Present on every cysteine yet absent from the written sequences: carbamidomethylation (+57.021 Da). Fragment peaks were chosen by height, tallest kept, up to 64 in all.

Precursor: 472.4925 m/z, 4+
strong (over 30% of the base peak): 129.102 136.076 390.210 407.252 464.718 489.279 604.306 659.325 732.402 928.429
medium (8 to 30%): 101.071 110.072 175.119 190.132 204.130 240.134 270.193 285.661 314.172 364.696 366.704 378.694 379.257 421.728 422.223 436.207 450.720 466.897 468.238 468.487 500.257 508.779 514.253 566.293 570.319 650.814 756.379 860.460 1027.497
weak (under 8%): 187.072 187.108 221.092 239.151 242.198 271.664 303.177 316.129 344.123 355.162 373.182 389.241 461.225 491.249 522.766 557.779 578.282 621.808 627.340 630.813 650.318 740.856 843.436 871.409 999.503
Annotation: 175.119 (y1) | 303.177 (y2) | 390.210 (y3) | 489.279 (y4) | 604.306 (y5) | 732.402 (y6) | 366.704 (y6^2+) | 860.460 (y7) | 508.779 (y9^2+) | 566.293 (y10^2+) | 630.813 (y11^2+) | 659.325 (y12^2+) | 740.856 (y13^2+) | 270.193 (b2) | 407.252 (b3) | 204.130 (b3^2+) | 570.319 (b4) | 285.661 (b4^2+) | 627.340 (b5) | 314.172 (b5^2+) | 756.379 (b6) | 378.694 (b6^2+) | 871.409 (b7) | 436.207 (b7^2+) | 928.429 (b8) | 464.718 (b8^2+) | 1027.497 (b9) | 514.253 (b9^2+) | 578.282 (b10^2+) | 466.897 (b12^3+) | 373.182 (y3-NH3) | 843.436 (y7-NH3) | 421.728 (y7-H2O^2+) | 422.223 (y7-NH3^2+) | 557.779 (y10-NH3^2+) | 621.808 (y11-H2O^2+) | 650.318 (y12-H2O^2+) | 650.814 (y12-NH3^2+) | 389.241 (b3-H2O) | 242.198 (a2) | 379.257 (a3) | 999.503 (a9) | 468.238 (p-NH3^4+) | 187.072 (GE internal) | 187.108 (VS internal) | 221.092 (YG internal) | 101.071 (Q immonium) | 110.072 (H immonium) | 136.076 (Y immonium) | 468.487 (p-NH3^4+ iso1)
Match: RLHYGEN[Deamidated]GVQKDVSQR
How sure: secure
Molecular formula: C79H127N27O27 | Calculated monoisotopic mass: 1885.9395 Da | Bonds covered: 14 of 15 | Species: Homo sapiens | Neutral mass: 1885.941 Da | Order taken from the database: R1-L2

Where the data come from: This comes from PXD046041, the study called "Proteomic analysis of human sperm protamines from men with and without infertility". organism=Homo sapiens. Recorded for this sample: material: sperm; extract: acid-extracted protamines, gel bands of protamine 1 and 2. Proteins were subjected to digestion with trypsin. What were the spectra measured on? Orbitrap Fusion Lumos.